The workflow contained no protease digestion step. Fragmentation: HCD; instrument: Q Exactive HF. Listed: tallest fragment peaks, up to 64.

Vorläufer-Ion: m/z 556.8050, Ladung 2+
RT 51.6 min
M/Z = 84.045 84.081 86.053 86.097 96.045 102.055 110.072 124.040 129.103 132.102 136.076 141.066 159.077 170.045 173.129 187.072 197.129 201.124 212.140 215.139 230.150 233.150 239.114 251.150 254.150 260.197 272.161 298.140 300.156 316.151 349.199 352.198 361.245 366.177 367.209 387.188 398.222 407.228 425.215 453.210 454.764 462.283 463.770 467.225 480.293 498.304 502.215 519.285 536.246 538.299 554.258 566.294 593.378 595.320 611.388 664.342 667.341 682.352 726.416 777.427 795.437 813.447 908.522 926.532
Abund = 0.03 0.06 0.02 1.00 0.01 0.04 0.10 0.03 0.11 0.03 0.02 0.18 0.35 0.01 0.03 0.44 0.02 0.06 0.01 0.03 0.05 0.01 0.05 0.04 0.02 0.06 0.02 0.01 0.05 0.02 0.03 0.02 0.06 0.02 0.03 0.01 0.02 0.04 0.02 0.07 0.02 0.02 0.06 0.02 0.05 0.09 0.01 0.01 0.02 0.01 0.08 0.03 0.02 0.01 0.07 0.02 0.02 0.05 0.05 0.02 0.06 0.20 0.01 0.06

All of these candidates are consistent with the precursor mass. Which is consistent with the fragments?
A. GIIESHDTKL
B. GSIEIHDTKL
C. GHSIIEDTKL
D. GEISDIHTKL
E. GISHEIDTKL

Option D: GEISDIHTKL.

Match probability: 0.99
Fragment annotation:
- Imm-E-H2O, 84.045
- Imm-K-NH3, 84.081
- Imm-L/I, 86.097
- Imm-E, 102.055
- Imm-H, 110.072
- y1, 132.102
- a2, 159.077
- int. IS-CO, 173.129
- b2, 187.072
- int. IS, 201.124
- int. TK-H2O, 212.140
- int. TK, 230.150
- int. HT, 239.114
- int. IH, 251.150
- y2, 260.197
- a3, 272.161
- int. ISD-H2O, 298.140
- b3, 300.156
- int. ISD, 316.151
- int. HTK-H2O, 349.199
- int. IHT, 352.198
- y3, 361.245
- int. DIH, 366.177
- int. HTK, 367.209
- b4, 387.188
- y7-H2O^2, 398.222
- y7^2, 407.228
- int. SDIH, 453.210
- y8-H2O^2, 454.764
- y8^2, 463.770
- int. DIHT, 467.225
- y4-H2O, 480.293
- y4, 498.304
- b5, 502.215
- y9-H2O^2, 519.285
- y5-H2O, 593.378
- y5, 611.388
- y6, 726.416
- y7-H2O, 795.437
- y7, 813.447
- y8-H2O, 908.522
- y8, 926.532